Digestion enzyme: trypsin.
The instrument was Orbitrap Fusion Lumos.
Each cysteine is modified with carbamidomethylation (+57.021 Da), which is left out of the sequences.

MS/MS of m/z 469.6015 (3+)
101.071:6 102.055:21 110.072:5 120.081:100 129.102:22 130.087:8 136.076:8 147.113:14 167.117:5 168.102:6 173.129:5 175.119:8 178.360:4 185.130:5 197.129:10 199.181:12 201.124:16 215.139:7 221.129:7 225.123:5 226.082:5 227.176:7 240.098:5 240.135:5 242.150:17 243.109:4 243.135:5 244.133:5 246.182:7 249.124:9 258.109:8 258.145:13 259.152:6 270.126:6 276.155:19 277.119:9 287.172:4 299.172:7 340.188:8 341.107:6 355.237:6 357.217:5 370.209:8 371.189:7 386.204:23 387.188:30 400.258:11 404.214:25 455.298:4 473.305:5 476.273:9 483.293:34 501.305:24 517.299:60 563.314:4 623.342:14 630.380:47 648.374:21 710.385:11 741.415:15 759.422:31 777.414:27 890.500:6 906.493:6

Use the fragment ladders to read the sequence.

The precursor appears at m/z 469.6015 with charge 3+; its neutral mass is 1405.783 Da.

Reading the y ions from the C-terminus, with water plus a proton (19.018) as the start:
y1 147.113: +128.095 = K
y2 276.155: +129.042 = E
y3 404.214: +128.059 = Q
y4 517.299: +113.085 = L/I
y5 630.380: +113.081 = L/I
y6 759.422: +129.042 = E
y7 906.493: +147.071 = F
Remainder from the last y ion to MH+: 500.30 = a gap, left open

Beginning at a proton (1.007), read the b ions from the N-terminus:
b? 287.172: +286.165 = a gap, left open
b? 400.258: +113.086 = L/I
b? 501.305: +101.047 = T
b? 648.374: +147.069 = F
b? 777.414: +129.040 = E
b? 890.500: +113.086 = L/I

What the steps support is [286.165]LTFELLQEK; they leave the rest open. Mass does not tell L from I, so L stands for either.

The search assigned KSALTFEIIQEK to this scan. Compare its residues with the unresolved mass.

- KSA: calculated 286.164, observed 286.165
Peptide mass: 1405.782 Da (calculated).

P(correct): 0.99
Assignments: immonium Q = 101.071; immonium E = 102.055; immonium F = 120.081; y1-H2O = 129.102; y1-NH3 = 130.087; y1 = 147.113; internal-AL = 185.130; internal-LT-H2O = 197.129; internal-II-CO = 199.181; internal-LT = 215.139; internal-TF-CO = 221.129; internal-EI-H2O = 225.123; internal-II = 227.176; internal-QE-H2O = 240.098; b5-H2O 2+ = 242.150; internal-EI = 243.135; internal-TF = 249.124; internal-QE = 258.109; y2-H2O = 258.145; y4 2+ = 259.152; y2 = 276.155; internal-FE = 277.119; b3 = 287.172; internal-IIQ = 355.237; y3-H2O = 386.204; y3-NH3 = 387.188; b4 = 400.258; y3 = 404.214; b5-H2O = 483.293; b5 = 501.305; y4 = 517.299; y5 = 630.380; b6 = 648.374; y6-H2O = 741.415; y6 = 759.422; b7 = 777.414; b8 = 890.500; y7 = 906.493